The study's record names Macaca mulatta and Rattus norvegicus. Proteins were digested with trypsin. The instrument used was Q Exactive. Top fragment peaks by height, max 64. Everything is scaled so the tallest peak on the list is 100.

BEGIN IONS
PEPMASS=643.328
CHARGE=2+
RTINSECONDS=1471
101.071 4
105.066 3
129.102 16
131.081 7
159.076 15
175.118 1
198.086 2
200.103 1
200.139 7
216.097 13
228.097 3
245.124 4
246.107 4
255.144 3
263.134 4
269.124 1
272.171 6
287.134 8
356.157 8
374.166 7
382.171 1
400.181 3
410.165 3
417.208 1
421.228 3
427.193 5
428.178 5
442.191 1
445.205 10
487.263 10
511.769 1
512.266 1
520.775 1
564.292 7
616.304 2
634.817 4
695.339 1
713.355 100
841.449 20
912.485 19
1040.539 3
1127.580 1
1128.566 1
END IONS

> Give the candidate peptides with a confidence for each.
{"SASQAKPESQPR": 0.99}

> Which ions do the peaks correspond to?
713.355 [y6]; 841.449 [y7]; 912.485 [y8]; 159.076 [b2]; 216.097 [int SQ]; 487.263 [y4]; 445.205 [b5]; 356.157 [b4-H2O]; 287.134 [int ASQ]; 131.081 [a2]; 200.139 [int AK]; 564.292 [y10++]; 374.166 [b4]; 272.171 [y2]; 427.193 [b5-H2O]; 428.178 [b5-NH3]; 246.107 [b3]; 101.071 [imm(Q)]; 634.817 [prec-NH3++]; 255.144 [y2-NH3]; 421.228 [y7++]; 228.097 [b3-H2O]; 1040.539 [y9]; 616.304 [y5]; 198.086 [int SQ-H2O]; 200.103 [int QA]; 520.775 [y9++]; 175.118 [y1]; 512.266 [y9-NH3++]; 695.339 [y6-H2O]; 417.208 [a5]; 269.124 [int ASQ-H2O]; 511.769 [y9-H2O++]; 442.191 [int PESQ]; 1127.580 [y10]

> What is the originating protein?
Transcription elongation factor A like 5 (TCEAL5, F6XD25, Macaca mulatta), residues 90 to 101.

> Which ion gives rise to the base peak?
m/z 713.355, ion y6, the last 6 residues (PESQPR), charge 1+.

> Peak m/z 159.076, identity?
The signal at m/z 159.076 corresponds to b2, namely the first 2 residues (SA), charge 1+.

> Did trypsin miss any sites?
The peptide contains none.